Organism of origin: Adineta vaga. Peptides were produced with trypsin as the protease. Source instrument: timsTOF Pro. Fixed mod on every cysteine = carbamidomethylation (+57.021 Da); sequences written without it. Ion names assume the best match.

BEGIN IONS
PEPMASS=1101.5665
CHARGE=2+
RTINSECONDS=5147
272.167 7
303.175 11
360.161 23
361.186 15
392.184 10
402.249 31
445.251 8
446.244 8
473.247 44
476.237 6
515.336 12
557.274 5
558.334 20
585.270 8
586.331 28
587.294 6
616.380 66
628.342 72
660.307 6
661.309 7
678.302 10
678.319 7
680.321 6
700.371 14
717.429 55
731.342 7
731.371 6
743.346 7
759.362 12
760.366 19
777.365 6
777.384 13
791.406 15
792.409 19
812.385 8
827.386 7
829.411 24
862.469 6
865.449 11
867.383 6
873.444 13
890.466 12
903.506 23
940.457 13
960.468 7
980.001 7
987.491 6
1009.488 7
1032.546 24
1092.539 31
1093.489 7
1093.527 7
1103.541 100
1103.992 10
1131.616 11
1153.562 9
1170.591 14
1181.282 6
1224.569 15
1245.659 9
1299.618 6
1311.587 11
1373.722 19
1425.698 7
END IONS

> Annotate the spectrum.
303.175 y(2)+ | 360.161 b(3)+ | 402.249 y(3)+ | 445.251 a(4)+ | 473.247 b(4)+ | 515.336 y(4)+ | 558.334 a(5)+ | 586.331 b(5)+ | 616.380 y(5)+ | 700.371 b(6)+ | 717.429 y(6)+ | 812.385 b(7)-NH3+ | 829.411 b(7)+ | 865.449 y(14)++ | 903.506 y(7)+ | 940.457 b(8)-NH3+ | 1032.546 y(8)+ | 1092.539 precursor-H2O++ | 1131.616 y(9)+ | 1153.562 b(10)-NH3+ | 1170.591 b(10)+ | 1245.659 y(10)+ | 1299.618 b(11)+ | 1373.722 y(11)+

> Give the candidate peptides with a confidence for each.
1. LMDLINEQNVEWTTLVQR	0.99
Probable second peptide in the scan: DLYANTVLSGGTSMYPGIADR, charge 2, m/z 1101.03; its peaks: 361.186 y(3)+ | 392.184 b(3)+ | 628.342 y(6)+ | 777.384 b(7)+ | 791.406 y(7)+ | 890.466 b(8)+ | 1224.569 y(12)+